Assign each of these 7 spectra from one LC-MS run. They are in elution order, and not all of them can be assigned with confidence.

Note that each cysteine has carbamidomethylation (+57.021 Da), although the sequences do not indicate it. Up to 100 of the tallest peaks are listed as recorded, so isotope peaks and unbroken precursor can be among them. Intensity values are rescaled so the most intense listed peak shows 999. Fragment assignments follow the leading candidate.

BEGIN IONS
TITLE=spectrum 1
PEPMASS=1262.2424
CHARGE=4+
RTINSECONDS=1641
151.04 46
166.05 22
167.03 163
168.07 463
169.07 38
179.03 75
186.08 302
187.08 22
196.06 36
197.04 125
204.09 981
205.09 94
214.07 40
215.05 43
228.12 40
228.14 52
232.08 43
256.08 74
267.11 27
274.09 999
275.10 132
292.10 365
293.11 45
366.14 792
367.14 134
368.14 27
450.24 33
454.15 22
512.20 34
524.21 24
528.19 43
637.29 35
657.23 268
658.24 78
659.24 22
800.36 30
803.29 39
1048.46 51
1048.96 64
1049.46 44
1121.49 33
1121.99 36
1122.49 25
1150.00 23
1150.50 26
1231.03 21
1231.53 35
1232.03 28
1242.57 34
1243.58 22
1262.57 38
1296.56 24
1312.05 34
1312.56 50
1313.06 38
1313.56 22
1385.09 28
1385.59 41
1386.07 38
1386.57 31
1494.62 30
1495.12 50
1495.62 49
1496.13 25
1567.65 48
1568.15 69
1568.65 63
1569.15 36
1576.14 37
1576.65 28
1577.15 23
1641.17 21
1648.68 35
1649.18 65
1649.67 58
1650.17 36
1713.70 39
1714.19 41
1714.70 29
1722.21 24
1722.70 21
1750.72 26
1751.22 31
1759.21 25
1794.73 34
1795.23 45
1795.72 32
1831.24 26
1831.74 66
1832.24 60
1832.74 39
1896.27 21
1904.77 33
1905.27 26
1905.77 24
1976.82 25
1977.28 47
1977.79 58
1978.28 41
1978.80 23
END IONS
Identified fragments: 450.24 is y3 +FQR | 267.11 is b2 +EH | 524.21 is b5 +EGA | 637.29 is b6 +I | 800.36 is b7 +Y | 168.07 is oxonium HexNAc-2H2O | 186.08 is oxonium HexNAc-H2O | 204.09 is oxonium HexNAc | 274.09 is oxonium NeuAc-H2O | 292.10 is oxonium NeuAc | 366.14 is oxonium HexHexNAc | 512.20 is oxonium HexHexNAcFuc | 528.19 is oxonium Hex2HexNAc | 657.23 is oxonium HexHexNAcNeuAc | 1048.46 is Y1^2 | 1121.49 is Y1+Fuc^2 | 1150.00 is Y2^2 | 1231.03 is Y3^2 | 1312.05 is Y4^2 | 169.07 is oxonium HexNAc-2H2O M+1 | 187.08 is oxonium HexNAc-H2O M+1 | 205.09 is oxonium HexNAc M+1 | 275.10 is oxonium NeuAc-H2O M+1 | 293.11 is oxonium NeuAc M+1 | 367.14 is oxonium HexHexNAc M+1 | 368.14 is oxonium HexHexNAc M+2 | 658.24 is oxonium HexHexNAcNeuAc M+1 | 659.24 is oxonium HexHexNAcNeuAc M+2 | 1048.96 is Y1^2 M+1 | 1049.46 is Y1^2 M+2 | 1121.99 is Y1+Fuc^2 M+1 | 1122.49 is Y1+Fuc^2 M+2 | 1150.50 is Y2^2 M+1 | 1231.53 is Y3^2 M+1 | 1232.03 is Y3^2 M+2 | 1312.56 is Y4^2 M+1 | 1313.06 is Y4^2 M+2 | 1313.56 is Y4^2 M+3
Interpretation: EHEGAIYPDNTTDFQR, glycosylated (about 3153 Da of glycan, composition uncertain)
Assignment confidence: 90%

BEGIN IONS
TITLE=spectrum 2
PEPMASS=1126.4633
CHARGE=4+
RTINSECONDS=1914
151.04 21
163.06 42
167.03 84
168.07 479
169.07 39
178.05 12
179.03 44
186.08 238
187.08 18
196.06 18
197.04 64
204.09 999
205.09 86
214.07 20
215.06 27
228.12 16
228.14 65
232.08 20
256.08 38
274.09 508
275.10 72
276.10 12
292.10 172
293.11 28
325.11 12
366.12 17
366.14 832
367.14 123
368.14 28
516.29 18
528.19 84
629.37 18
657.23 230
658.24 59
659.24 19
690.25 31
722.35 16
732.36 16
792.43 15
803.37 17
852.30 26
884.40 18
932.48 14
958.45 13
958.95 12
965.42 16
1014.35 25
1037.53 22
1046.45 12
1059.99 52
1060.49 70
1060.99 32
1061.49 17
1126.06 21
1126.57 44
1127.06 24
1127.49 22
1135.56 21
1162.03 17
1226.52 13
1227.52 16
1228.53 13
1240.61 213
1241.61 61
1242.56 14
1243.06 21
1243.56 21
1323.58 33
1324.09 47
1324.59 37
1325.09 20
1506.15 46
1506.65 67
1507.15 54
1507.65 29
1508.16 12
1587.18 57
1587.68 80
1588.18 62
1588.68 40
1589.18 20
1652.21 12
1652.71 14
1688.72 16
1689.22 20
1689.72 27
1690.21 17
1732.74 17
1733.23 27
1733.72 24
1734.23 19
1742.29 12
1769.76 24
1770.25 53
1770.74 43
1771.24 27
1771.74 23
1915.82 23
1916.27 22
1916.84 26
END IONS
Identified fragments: 516.29 is y4 | 629.37 is y5 +L | 792.43 is y6 +Y | 168.07 is oxonium HexNAc-2H2O | 186.08 is oxonium HexNAc-H2O | 204.09 is oxonium HexNAc | 274.09 is oxonium NeuAc-H2O | 292.10 is oxonium NeuAc | 366.14 is oxonium HexHexNAc | 528.19 is oxonium Hex2HexNAc | 657.23 is oxonium HexHexNAcNeuAc | 958.45 is Y0^2 | 1059.99 is Y1^2 | 1242.56 is Y3^2 | 1323.58 is Y4^2 | 169.07 is oxonium HexNAc-2H2O M+1 | 187.08 is oxonium HexNAc-H2O M+1 | 205.09 is oxonium HexNAc M+1 | 275.10 is oxonium NeuAc-H2O M+1 | 276.10 is oxonium NeuAc-H2O M+2 | 293.11 is oxonium NeuAc M+1 | 367.14 is oxonium HexHexNAc M+1 | 368.14 is oxonium HexHexNAc M+2 | 658.24 is oxonium HexHexNAcNeuAc M+1 | 659.24 is oxonium HexHexNAcNeuAc M+2 | 958.95 is Y0^2 M+1 | 1060.49 is Y1^2 M+1 | 1060.99 is Y1^2 M+2 | 1061.49 is Y1^2 M+3 | 1243.06 is Y3^2 M+1 | 1243.56 is Y3^2 M+2 | 1324.09 is Y4^2 M+1 | 1324.59 is Y4^2 M+2 | 1325.09 is Y4^2 M+3
Interpretation: QDQCIYNTTYLNVQR carrying about 2587 Da of N-glycan of unsettled composition
Assignment confidence: 90%

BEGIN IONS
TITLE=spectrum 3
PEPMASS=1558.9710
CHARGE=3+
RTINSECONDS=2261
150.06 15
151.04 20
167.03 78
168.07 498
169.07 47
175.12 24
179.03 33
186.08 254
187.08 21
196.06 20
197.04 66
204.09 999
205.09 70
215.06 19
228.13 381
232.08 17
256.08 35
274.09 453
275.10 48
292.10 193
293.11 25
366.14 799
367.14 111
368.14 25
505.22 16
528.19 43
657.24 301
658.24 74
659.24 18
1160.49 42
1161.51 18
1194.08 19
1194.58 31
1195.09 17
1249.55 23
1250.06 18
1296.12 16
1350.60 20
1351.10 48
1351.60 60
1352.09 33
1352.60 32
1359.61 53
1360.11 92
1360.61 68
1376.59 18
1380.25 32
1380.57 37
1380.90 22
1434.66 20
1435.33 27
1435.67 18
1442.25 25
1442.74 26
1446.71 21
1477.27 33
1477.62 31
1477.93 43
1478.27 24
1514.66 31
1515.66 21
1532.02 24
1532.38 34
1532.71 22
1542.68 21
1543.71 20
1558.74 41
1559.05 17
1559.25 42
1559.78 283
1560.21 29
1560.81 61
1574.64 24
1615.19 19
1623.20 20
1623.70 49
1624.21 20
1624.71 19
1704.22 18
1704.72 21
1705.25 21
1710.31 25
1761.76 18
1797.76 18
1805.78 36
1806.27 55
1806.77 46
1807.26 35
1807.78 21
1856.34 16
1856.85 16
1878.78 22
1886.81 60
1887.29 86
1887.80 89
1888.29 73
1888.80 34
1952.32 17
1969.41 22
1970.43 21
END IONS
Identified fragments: no ion series assigned
Interpretation: no confident match

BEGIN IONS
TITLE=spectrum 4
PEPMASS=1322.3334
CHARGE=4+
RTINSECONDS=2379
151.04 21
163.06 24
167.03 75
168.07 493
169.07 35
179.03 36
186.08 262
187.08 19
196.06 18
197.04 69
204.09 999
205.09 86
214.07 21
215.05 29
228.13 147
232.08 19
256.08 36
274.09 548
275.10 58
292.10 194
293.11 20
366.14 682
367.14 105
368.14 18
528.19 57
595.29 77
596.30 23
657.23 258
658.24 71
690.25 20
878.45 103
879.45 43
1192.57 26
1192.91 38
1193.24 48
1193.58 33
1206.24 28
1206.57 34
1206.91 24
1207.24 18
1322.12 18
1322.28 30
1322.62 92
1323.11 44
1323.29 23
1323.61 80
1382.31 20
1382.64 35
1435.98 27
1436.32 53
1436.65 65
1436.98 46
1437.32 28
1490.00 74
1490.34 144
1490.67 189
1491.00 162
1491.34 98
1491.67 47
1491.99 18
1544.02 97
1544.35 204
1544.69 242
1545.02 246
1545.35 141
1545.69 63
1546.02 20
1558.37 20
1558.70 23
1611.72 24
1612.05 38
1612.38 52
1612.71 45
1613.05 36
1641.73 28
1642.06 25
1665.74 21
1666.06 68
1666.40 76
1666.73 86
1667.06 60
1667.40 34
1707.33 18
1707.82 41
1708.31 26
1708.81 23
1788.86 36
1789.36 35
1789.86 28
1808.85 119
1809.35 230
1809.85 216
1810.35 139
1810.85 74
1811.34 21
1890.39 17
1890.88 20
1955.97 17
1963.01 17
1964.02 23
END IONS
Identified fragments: 595.29 is y5 | 878.45 is y8 +PSV | 168.07 is oxonium HexNAc-2H2O | 186.08 is oxonium HexNAc-H2O | 204.09 is oxonium HexNAc | 274.09 is oxonium NeuAc-H2O | 292.10 is oxonium NeuAc | 366.14 is oxonium HexHexNAc | 528.19 is oxonium Hex2HexNAc | 657.23 is oxonium HexHexNAcNeuAc | 1206.24 is Y1^3 | 1435.98 is Y5^3 | 1707.33 is Y0^2 | 1808.85 is Y1^2 | 169.07 is oxonium HexNAc-2H2O M+1 | 187.08 is oxonium HexNAc-H2O M+1 | 205.09 is oxonium HexNAc M+1 | 275.10 is oxonium NeuAc-H2O M+1 | 293.11 is oxonium NeuAc M+1 | 367.14 is oxonium HexHexNAc M+1 | 368.14 is oxonium HexHexNAc M+2 | 596.30 is y5 M+1 | 658.24 is oxonium HexHexNAcNeuAc M+1 | 879.45 is y8 M+1 | 1206.57 is Y1^3 M+1 | 1206.91 is Y1^3 M+2 | 1207.24 is Y1^3 M+3 | 1436.32 is Y5^3 M+1 | 1436.65 is Y5^3 M+2 | 1436.98 is Y5^3 M+3 | 1707.82 is Y0^2 M+1 | 1708.31 is Y0^2 M+2 | 1708.81 is Y0^2 M+3 | 1809.35 is Y1^2 M+1 | 1809.85 is Y1^2 M+2 | 1810.35 is Y1^2 M+3
Interpretation: SLGNVNFTVSAEALESQELCGTEVPSVPEHGR, glycosylated (about 1873 Da of glycan, composition uncertain)
Assignment confidence: 90%

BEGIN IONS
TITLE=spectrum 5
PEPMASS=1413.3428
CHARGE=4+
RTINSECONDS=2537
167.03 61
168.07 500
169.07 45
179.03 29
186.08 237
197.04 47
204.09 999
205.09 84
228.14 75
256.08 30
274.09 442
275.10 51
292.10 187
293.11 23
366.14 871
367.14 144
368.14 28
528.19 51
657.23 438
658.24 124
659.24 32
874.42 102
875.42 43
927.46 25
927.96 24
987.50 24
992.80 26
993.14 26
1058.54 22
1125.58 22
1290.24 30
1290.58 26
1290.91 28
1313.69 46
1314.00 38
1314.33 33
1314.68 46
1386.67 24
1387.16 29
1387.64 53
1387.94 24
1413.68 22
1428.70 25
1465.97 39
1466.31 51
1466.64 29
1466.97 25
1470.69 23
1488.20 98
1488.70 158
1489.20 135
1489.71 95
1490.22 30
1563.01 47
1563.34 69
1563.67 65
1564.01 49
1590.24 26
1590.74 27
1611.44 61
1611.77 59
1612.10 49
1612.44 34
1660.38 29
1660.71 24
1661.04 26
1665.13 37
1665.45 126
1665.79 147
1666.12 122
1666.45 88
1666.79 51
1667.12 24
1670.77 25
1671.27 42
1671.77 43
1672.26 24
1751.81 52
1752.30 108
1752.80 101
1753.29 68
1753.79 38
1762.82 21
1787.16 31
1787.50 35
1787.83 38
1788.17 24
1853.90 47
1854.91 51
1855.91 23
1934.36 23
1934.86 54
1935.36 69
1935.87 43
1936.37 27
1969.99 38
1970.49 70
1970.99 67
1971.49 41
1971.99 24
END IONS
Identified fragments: 874.42 is y8 | 987.50 is y9 +L | 1058.54 is y10 +A | 1313.69 is y13 +AAL | 1853.90 is y18 | 927.46 is y18^2 | 228.14 is b2 +NI | 168.07 is oxonium HexNAc-2H2O | 186.08 is oxonium HexNAc-H2O | 204.09 is oxonium HexNAc | 274.09 is oxonium NeuAc-H2O | 292.10 is oxonium NeuAc | 366.14 is oxonium HexHexNAc | 528.19 is oxonium Hex2HexNAc | 657.23 is oxonium HexHexNAcNeuAc | 1386.67 is Y0^2 | 1488.20 is Y1^2 | 1670.77 is Y3^2 | 169.07 is oxonium HexNAc-2H2O M+1 | 205.09 is oxonium HexNAc M+1 | 275.10 is oxonium NeuAc-H2O M+1 | 293.11 is oxonium NeuAc M+1 | 367.14 is oxonium HexHexNAc M+1 | 368.14 is oxonium HexHexNAc M+2 | 658.24 is oxonium HexHexNAcNeuAc M+1 | 659.24 is oxonium HexHexNAcNeuAc M+2 | 875.42 is y8 M+1 | 927.96 is y18^2 M+1 | 1387.16 is Y0^2 M+1 | 1488.70 is Y1^2 M+1 | 1489.20 is Y1^2 M+2 | 1489.71 is Y1^2 M+3 | 1671.27 is Y3^2 M+1 | 1671.77 is Y3^2 M+2 | 1672.26 is Y3^2 M+3 | 1854.91 is y18 M+1 | 1855.91 is y18 M+2
Interpretation: NISDGFDGIPDNVDAALALPAHSYSGR plus an N-glycan near 2878 Da; its composition is open
Assignment confidence: 90%

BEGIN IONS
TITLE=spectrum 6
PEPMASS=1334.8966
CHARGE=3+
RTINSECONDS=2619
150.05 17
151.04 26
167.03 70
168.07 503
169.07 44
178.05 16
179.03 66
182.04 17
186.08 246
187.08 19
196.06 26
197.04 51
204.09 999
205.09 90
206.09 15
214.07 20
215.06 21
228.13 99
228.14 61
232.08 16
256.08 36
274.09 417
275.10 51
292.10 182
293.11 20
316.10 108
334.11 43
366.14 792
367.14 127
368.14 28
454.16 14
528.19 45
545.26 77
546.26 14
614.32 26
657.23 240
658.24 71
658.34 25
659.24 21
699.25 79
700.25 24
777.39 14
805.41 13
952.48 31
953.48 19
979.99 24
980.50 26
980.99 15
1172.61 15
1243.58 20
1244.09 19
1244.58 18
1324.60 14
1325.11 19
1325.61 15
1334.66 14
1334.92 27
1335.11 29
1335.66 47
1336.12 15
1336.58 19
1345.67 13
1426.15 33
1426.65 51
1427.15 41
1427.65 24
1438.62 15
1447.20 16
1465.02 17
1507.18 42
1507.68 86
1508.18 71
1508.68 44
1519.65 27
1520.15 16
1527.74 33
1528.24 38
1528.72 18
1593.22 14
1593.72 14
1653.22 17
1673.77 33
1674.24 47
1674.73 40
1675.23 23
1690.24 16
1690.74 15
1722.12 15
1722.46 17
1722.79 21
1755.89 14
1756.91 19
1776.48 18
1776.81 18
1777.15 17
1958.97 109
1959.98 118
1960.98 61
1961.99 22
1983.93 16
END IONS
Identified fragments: 545.26 is y5 | 658.34 is y6 +L | 805.41 is y7 +F | 952.48 is y8 +F | 168.07 is oxonium HexNAc-2H2O | 186.08 is oxonium HexNAc-H2O | 204.09 is oxonium HexNAc | 274.09 is oxonium NeuAc-H2O | 292.10 is oxonium NeuAc | 366.14 is oxonium HexHexNAc | 528.19 is oxonium Hex2HexNAc | 657.23 is oxonium HexHexNAcNeuAc | 979.99 is Y1^2 | 1243.58 is Y4^2 | 1324.60 is Y5^2 | 1755.89 is Y0 | 1958.97 is Y1 | 169.07 is oxonium HexNAc-2H2O M+1 | 187.08 is oxonium HexNAc-H2O M+1 | 205.09 is oxonium HexNAc M+1 | 206.09 is oxonium HexNAc M+2 | 275.10 is oxonium NeuAc-H2O M+1 | 293.11 is oxonium NeuAc M+1 | 367.14 is oxonium HexHexNAc M+1 | 368.14 is oxonium HexHexNAc M+2 | 546.26 is y5 M+1 | 658.24 is oxonium HexHexNAcNeuAc M+1 | 659.24 is oxonium HexHexNAcNeuAc M+2 | 953.48 is y8 M+1 | 980.50 is Y1^2 M+1 | 980.99 is Y1^2 M+2 | 1244.09 is Y4^2 M+1 | 1244.58 is Y4^2 M+2 | 1325.11 is Y5^2 M+1 | 1325.61 is Y5^2 M+2 | 1756.91 is Y0 M+1 | 1959.98 is Y1 M+1 | 1960.98 is Y1 M+2 | 1961.99 is Y1 M+3
Interpretation: YLGN(HexNAc5Hex4NeuAc2)ATAIFFLPDEGK at M+1
Assignment confidence: 90%

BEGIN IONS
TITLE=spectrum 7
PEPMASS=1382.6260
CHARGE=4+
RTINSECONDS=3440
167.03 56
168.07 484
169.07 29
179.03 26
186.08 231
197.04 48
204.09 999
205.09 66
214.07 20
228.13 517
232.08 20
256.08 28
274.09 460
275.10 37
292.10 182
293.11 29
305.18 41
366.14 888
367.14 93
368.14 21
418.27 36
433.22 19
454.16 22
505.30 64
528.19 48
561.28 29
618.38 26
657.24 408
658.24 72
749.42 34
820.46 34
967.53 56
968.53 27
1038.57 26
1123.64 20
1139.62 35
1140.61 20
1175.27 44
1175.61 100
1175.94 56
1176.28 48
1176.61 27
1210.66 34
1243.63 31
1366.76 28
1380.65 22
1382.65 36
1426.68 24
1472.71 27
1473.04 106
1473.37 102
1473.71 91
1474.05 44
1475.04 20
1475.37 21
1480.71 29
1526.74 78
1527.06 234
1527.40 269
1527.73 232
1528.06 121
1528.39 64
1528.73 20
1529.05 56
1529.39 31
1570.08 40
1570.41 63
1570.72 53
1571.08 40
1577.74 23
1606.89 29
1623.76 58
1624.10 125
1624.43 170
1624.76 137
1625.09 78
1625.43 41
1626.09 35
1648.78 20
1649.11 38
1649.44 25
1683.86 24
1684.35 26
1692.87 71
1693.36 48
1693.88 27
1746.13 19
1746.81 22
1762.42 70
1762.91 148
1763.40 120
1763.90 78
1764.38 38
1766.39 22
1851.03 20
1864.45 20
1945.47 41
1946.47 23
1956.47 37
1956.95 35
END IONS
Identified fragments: 305.18 is y3 +GTK | 418.27 is y4 +L | 505.30 is y5 +S | 618.38 is y6 +L | 749.42 is y7 +M | 820.46 is y8 +A | 967.53 is y9 +F | 1038.57 is y10 +A | 1139.62 is y11 +T | 1210.66 is y12 +A | 1606.89 is y16 | 433.22 is b4-17 | 561.28 is b5-17 | 168.07 is oxonium HexNAc-2H2O | 186.08 is oxonium HexNAc-H2O | 204.09 is oxonium HexNAc | 274.09 is oxonium NeuAc-H2O | 292.10 is oxonium NeuAc | 366.14 is oxonium HexHexNAc | 528.19 is oxonium Hex2HexNAc | 657.24 is oxonium HexHexNAcNeuAc | 1692.87 is Y1^2 | 1956.47 is Y4^2 | 228.13 is internal-NI | 169.07 is oxonium HexNAc-2H2O M+1 | 205.09 is oxonium HexNAc M+1 | 275.10 is oxonium NeuAc-H2O M+1 | 293.11 is oxonium NeuAc M+1 | 367.14 is oxonium HexHexNAc M+1 | 368.14 is oxonium HexHexNAc M+2 | 658.24 is oxonium HexHexNAcNeuAc M+1 | 968.53 is y9 M+1 | 1140.61 is y11 M+1 | 1693.36 is Y1^2 M+1
Interpretation: QLAHQSN(HexNAc7Hex3Fuc1NeuAc1)STNIFFSPVSIATAFAMLSLGTK at M+1
Assignment confidence: 90%

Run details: The digestion used trypsin. Precursors were fragmented using HCD.